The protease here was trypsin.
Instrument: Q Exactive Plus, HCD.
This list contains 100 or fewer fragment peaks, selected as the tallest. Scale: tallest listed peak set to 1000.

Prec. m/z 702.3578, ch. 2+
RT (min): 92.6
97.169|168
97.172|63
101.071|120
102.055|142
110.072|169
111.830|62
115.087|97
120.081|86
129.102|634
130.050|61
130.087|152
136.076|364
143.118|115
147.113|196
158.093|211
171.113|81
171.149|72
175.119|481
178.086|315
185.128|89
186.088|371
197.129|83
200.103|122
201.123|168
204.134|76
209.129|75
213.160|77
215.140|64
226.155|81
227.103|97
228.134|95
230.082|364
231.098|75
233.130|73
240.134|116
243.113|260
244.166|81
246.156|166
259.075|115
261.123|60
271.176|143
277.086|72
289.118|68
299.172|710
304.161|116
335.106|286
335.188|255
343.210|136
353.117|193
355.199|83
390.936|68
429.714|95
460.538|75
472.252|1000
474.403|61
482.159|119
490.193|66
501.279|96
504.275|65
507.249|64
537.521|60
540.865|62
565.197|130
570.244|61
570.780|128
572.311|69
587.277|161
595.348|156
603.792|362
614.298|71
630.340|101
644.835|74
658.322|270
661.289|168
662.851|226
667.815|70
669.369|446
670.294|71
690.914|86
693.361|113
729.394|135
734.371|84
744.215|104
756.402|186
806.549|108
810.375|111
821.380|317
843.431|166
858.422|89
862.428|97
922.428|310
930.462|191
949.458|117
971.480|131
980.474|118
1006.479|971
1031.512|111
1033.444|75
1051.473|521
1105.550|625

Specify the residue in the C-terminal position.
R, arginine.

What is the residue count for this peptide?
Peptide length = 14 residues.

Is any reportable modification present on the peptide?
The answer is no.

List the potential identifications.
NALVGSGATETLDR 0.99

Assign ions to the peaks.
y1 +R at 175.119, y4 +TLD at 504.275, y6 +TE at 734.371, y8 +GA at 862.428, y9 +S at 949.458, y10 +G at 1006.479, y11 +V at 1105.550, b2 +NA at 186.088, b3 +L at 299.172, a2 at 158.093, a3 at 271.176, p-H2O++ at 693.361, Imm-E at 102.055

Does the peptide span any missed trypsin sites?
No, none.

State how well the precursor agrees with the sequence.
The theoretical value, m/z 702.3599, yields a relative error of -3.0 ppm.

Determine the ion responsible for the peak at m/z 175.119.
At m/z 175.119 the ion is y1, which denotes the last residue (R), charge 1+.

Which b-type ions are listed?
b2 and b3.